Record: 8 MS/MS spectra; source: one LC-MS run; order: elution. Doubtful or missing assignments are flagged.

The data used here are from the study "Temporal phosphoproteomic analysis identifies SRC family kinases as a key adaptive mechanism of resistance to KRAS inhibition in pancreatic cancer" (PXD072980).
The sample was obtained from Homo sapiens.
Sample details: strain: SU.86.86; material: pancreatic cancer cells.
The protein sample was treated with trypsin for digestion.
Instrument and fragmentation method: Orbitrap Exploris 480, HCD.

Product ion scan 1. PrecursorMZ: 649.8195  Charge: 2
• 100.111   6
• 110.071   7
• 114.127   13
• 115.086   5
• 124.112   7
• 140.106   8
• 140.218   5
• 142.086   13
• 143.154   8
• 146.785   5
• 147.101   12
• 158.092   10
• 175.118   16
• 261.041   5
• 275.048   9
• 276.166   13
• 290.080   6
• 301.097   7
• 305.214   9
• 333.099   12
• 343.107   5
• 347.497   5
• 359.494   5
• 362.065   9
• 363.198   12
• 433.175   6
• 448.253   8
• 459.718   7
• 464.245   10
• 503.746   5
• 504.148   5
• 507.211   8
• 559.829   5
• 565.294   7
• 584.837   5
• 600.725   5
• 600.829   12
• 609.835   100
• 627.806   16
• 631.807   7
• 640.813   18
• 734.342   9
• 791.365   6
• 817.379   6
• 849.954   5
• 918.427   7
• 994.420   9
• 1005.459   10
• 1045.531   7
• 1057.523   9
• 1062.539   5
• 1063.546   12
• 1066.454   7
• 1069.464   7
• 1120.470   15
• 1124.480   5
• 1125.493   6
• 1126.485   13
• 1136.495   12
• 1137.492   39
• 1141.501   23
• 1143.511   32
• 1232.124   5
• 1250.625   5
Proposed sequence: (+304.21)-SY(+79.97)VTTSTR
Conf.: very high
Protein match: Vimentin (VIM, P08670)
Ion assignments: precursor-H2O++ = 640.813 | y1+ = 175.118 | y2+ = 276.166 | precursor-H3PO4++ = 600.829 | y3+ = 363.198 | y1-NH3+ = 158.092 | y4+ = 464.245 | b6-H2O+ = 1005.459 | b3+ = 734.342 | intact tag = 305.214 | y5+ = 565.294 | b5-H2O+ = 918.427 | b4-H2O+ = 817.379

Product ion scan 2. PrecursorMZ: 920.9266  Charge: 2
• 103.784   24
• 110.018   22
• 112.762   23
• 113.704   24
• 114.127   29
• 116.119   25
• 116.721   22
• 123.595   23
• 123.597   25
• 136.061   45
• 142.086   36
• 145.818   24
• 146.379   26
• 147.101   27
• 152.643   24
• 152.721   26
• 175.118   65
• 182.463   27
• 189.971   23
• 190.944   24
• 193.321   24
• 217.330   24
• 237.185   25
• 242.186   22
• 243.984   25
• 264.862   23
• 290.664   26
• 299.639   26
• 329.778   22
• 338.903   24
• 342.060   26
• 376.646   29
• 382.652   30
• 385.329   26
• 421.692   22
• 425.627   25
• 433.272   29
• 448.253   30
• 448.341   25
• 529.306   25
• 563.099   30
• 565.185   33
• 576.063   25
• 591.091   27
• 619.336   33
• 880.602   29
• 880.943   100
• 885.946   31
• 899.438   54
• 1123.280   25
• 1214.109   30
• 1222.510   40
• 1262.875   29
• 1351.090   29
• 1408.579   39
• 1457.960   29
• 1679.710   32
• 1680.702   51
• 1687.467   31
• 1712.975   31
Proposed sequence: (+304.21)-QADSEMTGY(+79.97)VVTR
Conf.: high
Protein match: Mitogen-activated protein kinase 12 (MAPK12, P53778)
Ion assignments: y1+ = 175.118 | y10+ = 1222.510 | y12+ = 1408.579 | b3+ = 619.336 | b1+ = 433.272

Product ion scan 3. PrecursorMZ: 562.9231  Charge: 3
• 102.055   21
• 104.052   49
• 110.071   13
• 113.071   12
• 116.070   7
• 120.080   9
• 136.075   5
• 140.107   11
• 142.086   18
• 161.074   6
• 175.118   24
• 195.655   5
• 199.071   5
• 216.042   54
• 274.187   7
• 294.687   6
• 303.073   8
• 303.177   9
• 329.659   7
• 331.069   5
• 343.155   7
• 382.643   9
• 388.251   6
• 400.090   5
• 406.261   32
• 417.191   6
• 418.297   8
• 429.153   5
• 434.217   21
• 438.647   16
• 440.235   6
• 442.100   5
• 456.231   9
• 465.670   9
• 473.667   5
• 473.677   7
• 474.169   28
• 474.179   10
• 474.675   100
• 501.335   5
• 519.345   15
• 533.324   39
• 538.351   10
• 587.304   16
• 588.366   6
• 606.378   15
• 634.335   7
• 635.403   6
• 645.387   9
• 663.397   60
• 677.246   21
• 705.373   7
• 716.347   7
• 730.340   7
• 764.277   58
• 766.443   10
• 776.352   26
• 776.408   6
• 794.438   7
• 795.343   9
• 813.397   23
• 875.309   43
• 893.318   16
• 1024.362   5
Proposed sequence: (+304.21)-TLSGMESY(+79.97)C(+57.02)VR
Conf.: very high
Protein match: T-complex protein 1 subunit delta (CCT4, P50991)
Ion assignments: b4+ = 663.397 | y5+ = 764.277 | imm Y(ph) = 216.042 | imm M = 104.052 | y6-H2O+ = 875.309 | b1+ = 406.261 | y1+ = 175.118 | y4+ = 677.246 | imm E = 102.055 | y3+ = 434.217 | y6-NH3++ = 438.647 | y6+ = 893.318 | b3+ = 606.378 | b2+ = 519.345 | a5+ = 766.443 | b4-H2O+ = 645.387 | y5++ = 382.643 | internal SY(+79.97)-CO = 303.073 | b5+ = 794.438 | y2+ = 274.187 | a4+ = 635.403 | b3-H2O+ = 588.366 | y3-NH3+ = 417.191 | imm Y = 136.075 | internal SY(+79.97) = 331.069 | b2-H2O+ = 501.335 | y7+ = 1024.362

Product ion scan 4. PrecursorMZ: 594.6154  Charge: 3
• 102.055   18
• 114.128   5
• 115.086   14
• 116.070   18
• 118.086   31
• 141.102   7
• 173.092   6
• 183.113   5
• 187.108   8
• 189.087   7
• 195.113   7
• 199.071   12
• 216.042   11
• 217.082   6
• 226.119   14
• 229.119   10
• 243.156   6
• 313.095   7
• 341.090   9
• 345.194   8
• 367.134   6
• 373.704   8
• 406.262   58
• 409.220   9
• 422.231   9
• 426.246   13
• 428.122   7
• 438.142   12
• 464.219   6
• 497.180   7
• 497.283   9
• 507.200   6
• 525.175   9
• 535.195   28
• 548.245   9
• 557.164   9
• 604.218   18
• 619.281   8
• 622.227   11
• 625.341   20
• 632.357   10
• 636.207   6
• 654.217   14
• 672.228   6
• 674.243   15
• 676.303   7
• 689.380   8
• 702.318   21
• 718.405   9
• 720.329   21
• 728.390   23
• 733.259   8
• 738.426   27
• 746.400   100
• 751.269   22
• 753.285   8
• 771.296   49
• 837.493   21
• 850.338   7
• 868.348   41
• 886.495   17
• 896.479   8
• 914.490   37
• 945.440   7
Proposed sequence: (+304.21)-TPEGGPAPPPY(+79.97)SEV
Conf.: very high
Protein match: Lysosomal-associated transmembrane protein 5 (LAPTM5, Q13571)
Ion assignments: b5+ = 746.400 | b1+ = 406.262 | y6+ = 771.296 | y7+ = 868.348 | b7+ = 914.490 | y1+ = 118.086 | internal PPPY(+79.97) = 535.195 | b5-H2O+ = 728.390 | internal PPPY(+79.97)SE = 751.269 | imm E = 102.055 | a7+ = 886.495 | y5+ = 674.243 | internal GPA = 226.119 | internal PPY(+79.97)SE = 654.217 | internal PPY(+79.97) = 438.142 | internal SE-H2O = 199.071 | internal PPPY(+79.97)S = 622.227 | imm Y(ph) = 216.042 | b3+ = 632.357 | y2-H2O+ = 229.119 | internal PY(+79.97)SE = 557.164 | internal PPY(+79.97)S = 525.175 | internal PY(+79.97) = 341.090 | a5+ = 718.405 | b4+ = 689.380 | b7-H2O+ = 896.479 | y6-H2O+ = 753.285 | y7-H2O+ = 850.338 | internal PY(+79.97)S = 428.122 | internal PY(+79.97)-CO = 313.095 | internal SE-CO = 189.087 | internal PP = 195.113 | internal SE = 217.082

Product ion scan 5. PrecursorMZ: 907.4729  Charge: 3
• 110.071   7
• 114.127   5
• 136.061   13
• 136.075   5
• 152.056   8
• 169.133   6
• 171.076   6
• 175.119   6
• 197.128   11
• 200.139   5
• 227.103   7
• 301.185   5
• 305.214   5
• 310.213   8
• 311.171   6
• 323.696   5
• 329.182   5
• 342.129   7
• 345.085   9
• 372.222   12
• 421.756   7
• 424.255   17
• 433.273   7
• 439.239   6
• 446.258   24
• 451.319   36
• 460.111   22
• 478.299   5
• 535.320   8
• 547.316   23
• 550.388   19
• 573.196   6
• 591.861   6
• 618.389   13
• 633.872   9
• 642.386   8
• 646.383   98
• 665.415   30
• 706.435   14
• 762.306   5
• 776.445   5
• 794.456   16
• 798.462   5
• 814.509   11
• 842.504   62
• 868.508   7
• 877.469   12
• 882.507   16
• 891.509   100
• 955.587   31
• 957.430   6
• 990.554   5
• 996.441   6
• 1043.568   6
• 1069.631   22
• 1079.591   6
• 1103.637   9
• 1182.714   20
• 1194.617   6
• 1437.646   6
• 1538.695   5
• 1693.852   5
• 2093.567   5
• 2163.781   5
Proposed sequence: (+304.21)-QNVPVINITY(+79.97)DSTPEDVK(+304.21)
Conf.: very high
Protein match: Epidermal growth factor receptor kinase substrate 8 (EPS8, Q12929)
Ion assignments: y5+ = 891.509 | b3+ = 646.383 | b5+ = 842.504 | y1+ = 451.319 | b6+ = 955.587 | y3+ = 665.415 | y5++ = 446.258 | b2+ = 547.316 | internal TY(+79.97)D = 460.111 | b7+ = 1069.631 | b8+ = 1182.714 | y2+ = 550.388 | internal PVIN = 424.255 | y4+ = 794.456 | a3+ = 618.389 | a5+ = 814.509 | internal VP = 197.128 | internal TY(+79.97) = 345.085 | internal PVI = 310.213 | b1+ = 433.273 | internal PE = 227.103 | internal PED = 342.129 | y8+ = 1194.617 | internal ITY(+79.97)D = 573.196 | internal NVP = 311.171 | y9+ = 1437.646 | y7+ = 1079.591 | internal VP-CO = 169.133 | y4-H2O+ = 776.445 | intact tag = 305.214 | internal NIT = 329.182 | y10+ = 1538.695 | imm Y = 136.075

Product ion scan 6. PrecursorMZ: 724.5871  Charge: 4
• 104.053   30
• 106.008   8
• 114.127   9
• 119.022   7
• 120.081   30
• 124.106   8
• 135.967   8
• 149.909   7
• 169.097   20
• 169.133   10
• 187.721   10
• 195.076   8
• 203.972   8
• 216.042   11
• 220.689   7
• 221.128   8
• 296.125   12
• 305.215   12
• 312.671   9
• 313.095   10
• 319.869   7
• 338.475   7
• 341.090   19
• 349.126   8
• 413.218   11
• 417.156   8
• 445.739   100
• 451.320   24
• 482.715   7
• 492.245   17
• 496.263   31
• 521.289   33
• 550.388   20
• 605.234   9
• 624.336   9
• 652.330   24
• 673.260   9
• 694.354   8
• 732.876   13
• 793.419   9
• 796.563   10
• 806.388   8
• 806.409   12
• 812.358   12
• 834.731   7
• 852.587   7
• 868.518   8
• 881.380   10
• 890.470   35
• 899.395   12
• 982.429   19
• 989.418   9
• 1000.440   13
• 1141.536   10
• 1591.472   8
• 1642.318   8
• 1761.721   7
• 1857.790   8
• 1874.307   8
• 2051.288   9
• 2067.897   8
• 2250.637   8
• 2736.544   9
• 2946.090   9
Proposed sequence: (+304.21)-ESMC(+57.02)STPAFPVS(+79.97)PETPY(+79.97)VK(+304.21)
Conf.: high
Protein match: Tensin-3 (TNS3, Q68CZ2)
Ion assignments: y4++ = 445.739 | y4+ = 890.470 | b2+ = 521.289 | y5++ = 496.263 | imm M = 104.053 | imm F = 120.081 | y1+ = 451.320 | b3+ = 652.330 | y2+ = 550.388 | internal PA = 169.097 | b6-H2O+ = 982.429 | internal PY(+79.97) = 341.090 | b6+ = 1000.440 | b5+ = 899.395 | b4+ = 812.358 | intact tag = 305.215 | internal PAFP = 413.218 | imm Y(ph) = 216.042 | b5-H2O+ = 881.380 | internal PY(+79.97)-CO = 313.095 | y3+ = 793.419 | a3+ = 624.336

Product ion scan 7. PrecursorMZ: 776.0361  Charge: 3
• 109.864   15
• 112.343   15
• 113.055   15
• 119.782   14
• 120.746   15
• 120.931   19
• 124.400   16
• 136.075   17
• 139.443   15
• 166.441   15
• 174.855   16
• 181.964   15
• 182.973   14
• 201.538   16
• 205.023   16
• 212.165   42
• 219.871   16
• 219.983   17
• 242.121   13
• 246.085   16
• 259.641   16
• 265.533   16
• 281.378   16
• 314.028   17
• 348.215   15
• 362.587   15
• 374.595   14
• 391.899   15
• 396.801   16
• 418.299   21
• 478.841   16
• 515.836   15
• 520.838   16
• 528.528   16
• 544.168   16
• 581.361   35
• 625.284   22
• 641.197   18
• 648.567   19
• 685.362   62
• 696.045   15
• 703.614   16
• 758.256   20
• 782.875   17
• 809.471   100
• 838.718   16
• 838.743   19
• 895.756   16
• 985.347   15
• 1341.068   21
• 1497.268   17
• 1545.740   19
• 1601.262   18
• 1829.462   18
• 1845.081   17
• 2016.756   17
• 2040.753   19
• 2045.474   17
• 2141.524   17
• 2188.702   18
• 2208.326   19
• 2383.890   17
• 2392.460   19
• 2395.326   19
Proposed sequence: (+304.21)-IYIDPFTY(+79.97)EDPNEAVR
Conf.: high
Ion assignments: b4+ = 809.471 | y6+ = 685.362 | b2+ = 581.361 | b1+ = 418.299 | imm Y = 136.075

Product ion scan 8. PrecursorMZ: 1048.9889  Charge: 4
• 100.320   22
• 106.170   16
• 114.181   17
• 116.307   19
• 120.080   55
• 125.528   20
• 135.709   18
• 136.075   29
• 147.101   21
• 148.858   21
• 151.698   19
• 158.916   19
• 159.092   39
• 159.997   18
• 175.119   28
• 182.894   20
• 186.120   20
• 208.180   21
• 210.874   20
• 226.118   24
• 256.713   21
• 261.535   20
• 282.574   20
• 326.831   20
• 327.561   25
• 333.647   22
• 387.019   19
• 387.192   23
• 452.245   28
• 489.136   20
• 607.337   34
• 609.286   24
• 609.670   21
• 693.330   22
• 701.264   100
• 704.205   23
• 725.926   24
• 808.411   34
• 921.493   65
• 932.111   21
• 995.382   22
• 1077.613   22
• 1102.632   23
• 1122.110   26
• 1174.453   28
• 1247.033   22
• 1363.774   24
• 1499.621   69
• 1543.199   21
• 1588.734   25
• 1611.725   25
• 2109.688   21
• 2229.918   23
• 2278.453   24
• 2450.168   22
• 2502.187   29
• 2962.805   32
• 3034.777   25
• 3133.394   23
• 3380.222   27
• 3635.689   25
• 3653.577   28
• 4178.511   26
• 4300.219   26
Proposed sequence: (+304.21)-SSQNSLLSDGFGSNVGEDPQGTLVPDLGLGMDGPY(+79.97)ER
Conf.: low
Ion assignments: y5+ = 701.264 | y13+ = 1499.621 | b6+ = 921.493 | imm F = 120.080 | b3+ = 607.337 | b5+ = 808.411 | imm Y = 136.075 | y1+ = 175.119 | y10+ = 1174.453